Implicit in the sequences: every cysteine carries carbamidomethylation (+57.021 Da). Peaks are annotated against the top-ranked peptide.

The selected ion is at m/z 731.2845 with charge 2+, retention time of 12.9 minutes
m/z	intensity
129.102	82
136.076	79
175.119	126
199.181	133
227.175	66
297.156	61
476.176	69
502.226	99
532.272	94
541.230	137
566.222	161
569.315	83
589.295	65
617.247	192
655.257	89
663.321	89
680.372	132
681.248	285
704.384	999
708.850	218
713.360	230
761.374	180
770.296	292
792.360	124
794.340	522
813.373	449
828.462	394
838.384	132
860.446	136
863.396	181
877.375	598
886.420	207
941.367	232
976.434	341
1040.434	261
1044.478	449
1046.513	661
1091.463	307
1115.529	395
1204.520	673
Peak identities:
ion	m/z
y1 +R	175.119
y4 +EM[Oxidation]D	566.222
y5 +D	681.248
y6 +L	794.340
y7 +M[Oxidation]	941.367
y4-CH4SO	502.226
y5-CH4SO	617.247
y7-CH4SO	877.375
y8-CH4SO	1040.434
imm(Y)	136.076
Possible sequences:
#1 GANDYM[Oxidation]LDEM[Oxidation]DR | good
Mods: oxidation on M6 and oxidation on M10
Elemental formula: C57H88N16O25S2
Mass error: -0.2 ppm
Share of listed intensity explained: 25%
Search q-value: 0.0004
Residues whose order the peaks leave open: G1-Y5, E9-D11

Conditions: organism=Polytomella sp. SAG 198.80. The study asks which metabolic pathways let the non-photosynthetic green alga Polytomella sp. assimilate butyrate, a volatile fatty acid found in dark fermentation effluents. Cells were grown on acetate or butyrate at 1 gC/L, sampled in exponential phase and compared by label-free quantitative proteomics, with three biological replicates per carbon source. Sample details: strain: SAG 198.80; material: cells; medium: HAP medium with acetate (1 gC/L); time: exponential growth phase. enzyme=trypsin. The experiment used Q Exactive HF as its mass spectrometer.